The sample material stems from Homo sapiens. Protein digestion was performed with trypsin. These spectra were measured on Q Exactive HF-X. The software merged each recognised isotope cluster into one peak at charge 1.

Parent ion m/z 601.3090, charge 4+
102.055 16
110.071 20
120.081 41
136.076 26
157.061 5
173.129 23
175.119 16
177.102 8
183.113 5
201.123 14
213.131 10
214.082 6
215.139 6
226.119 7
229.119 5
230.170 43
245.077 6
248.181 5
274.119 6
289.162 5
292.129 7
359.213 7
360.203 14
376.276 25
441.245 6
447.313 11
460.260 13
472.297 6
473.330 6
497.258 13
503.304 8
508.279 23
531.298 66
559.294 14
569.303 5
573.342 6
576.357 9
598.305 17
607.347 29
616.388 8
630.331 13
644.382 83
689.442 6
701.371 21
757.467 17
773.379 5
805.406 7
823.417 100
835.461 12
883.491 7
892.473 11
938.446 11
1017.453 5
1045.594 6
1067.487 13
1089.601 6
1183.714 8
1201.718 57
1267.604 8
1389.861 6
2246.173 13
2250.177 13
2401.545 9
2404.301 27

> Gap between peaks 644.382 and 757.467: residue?
The spacing of 113.085 matches leucine or isoleucine (L/I), whose residue mass is 113.084.

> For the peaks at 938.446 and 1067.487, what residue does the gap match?
The gap is 129.041, which matches glutamate (E), residue mass 129.043.

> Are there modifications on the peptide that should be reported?
Yes, specifically a TMT 6/10/11-plex tag on the N-terminus.

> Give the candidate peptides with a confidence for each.
(+229.16)-ETALLSSGFSLEDPQTHANR
Conf.: confident, 99%

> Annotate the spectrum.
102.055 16 Imm-E
110.071 20 Imm-H
120.081 41 Imm-F
136.076 26 none
157.061 5 none
173.129 23 int LS-CO
175.119 16 y1
177.102 8 none
183.113 5 int LS-H2O
201.123 14 int LS
213.131 10 none
214.082 6 none
215.139 6 none
226.119 7 int PQ
229.119 5 none
230.170 43 whole tag
245.077 6 int ED
248.181 5 none
274.119 6 int SGF-H2O
289.162 5 y2
292.129 7 int SGF
359.213 7 b1
360.203 14 y3
376.276 25 none
441.245 6 none
447.313 11 none
460.260 13 b2
472.297 6 none
473.330 6 none
497.258 13 y4
503.304 8 a3
508.279 23 none
531.298 66 b3
559.294 14 none
569.303 5 none
573.342 6 none
576.357 9 none
598.305 17 y5
607.347 29 none
616.388 8 a4
630.331 13 none
644.382 83 b4
689.442 6 none
701.371 21 none
757.467 17 b5
773.379 5 none
805.406 7 y7-H2O
823.417 100 y7
835.461 12 none
883.491 7 none
892.473 11 none
938.446 11 y8
1017.453 5 none
1045.594 6 none
1067.487 13 y9
1089.601 6 none
1183.714 8 none
1201.718 57 none
1267.604 8 y11
1389.861 6 none
2246.173 13 none
2250.177 13 none
2401.545 9 none
2404.301 27 none

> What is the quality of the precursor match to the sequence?
The error is -0.3 ppm, given a calculated m/z of 601.3092.